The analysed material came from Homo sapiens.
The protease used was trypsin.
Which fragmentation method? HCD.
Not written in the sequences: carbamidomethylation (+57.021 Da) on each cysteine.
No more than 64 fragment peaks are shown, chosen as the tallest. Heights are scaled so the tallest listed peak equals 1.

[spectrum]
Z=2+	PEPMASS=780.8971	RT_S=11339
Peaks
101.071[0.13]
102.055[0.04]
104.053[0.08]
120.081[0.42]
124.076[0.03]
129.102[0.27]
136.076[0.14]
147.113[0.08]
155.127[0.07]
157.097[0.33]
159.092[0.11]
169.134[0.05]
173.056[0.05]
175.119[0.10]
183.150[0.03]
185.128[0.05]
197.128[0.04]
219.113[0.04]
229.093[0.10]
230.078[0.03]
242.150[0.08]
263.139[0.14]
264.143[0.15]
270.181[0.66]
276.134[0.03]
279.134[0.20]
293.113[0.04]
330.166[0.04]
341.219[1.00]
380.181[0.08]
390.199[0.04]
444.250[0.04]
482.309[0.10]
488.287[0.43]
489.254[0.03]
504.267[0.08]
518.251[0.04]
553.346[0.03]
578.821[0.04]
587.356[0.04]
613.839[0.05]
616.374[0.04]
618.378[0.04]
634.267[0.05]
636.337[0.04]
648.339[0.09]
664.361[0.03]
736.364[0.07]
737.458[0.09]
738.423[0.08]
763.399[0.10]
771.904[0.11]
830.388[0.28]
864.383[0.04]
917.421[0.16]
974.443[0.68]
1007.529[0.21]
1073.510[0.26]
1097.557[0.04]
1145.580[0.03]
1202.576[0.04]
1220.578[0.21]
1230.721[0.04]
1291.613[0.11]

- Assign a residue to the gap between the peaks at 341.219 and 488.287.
  gap=147.068; residue=phenylalanine (F); residue mass=147.068

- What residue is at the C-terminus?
  The residue is lysine (K).

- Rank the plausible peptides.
  - [+43.0058]-IIAFVGSPVEDNEK: 99%

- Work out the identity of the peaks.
  102.055 (imm. E); 120.081 (imm. F); 129.102 (a1); 147.113 (y1); 157.097 (b1); 169.134 (int(PV-CO)); 185.128 (int(IA)); 197.128 (int(PV)); 219.113 (int(AF)); 230.078 (int(DN)); 270.181 (b2); 341.219 (b3); 390.199 (y3); 488.287 (b4); 587.356 (b5); 634.267 (y5); 830.388 (y7); 917.421 (y8); 974.443 (y9); 1073.510 (y10); 1202.576 (y11-H2O); 1220.578 (y11); 1291.613 (y12)

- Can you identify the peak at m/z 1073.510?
  The m/z 1073.510 peak is y10, meaning the last 10 residues (VGSPVEDNEK), charge 1+.

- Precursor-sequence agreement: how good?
  Against the calculated m/z of 780.8988, the error is -2.2 ppm.

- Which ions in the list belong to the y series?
  y1, y3, y5, y7, y8, y9, y10, y11 and y12.